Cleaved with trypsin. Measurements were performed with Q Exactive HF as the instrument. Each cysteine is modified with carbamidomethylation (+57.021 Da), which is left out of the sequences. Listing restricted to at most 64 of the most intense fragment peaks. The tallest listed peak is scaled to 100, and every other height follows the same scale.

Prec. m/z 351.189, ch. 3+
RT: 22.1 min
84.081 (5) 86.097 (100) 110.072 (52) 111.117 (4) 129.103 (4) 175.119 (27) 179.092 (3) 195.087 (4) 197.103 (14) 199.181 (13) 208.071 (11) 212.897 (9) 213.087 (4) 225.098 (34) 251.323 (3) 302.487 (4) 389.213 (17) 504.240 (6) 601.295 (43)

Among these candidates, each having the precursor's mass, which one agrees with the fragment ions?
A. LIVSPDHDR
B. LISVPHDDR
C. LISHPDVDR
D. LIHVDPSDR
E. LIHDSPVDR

LISHPDVDR, option C. b and y ion matches: 1 for A, 1 for B, 4 for C, 1 for D and 2 for E.

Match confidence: secure
Explained peaks: {"y1": 175.119, "y3": 389.213, "y4": 504.240, "y5": 601.295, "a2": 199.181, "internal-SH-CO": 197.103, "internal-PD": 213.087, "internal-SH": 225.098, "imm L/I": 86.097, "imm H": 110.072}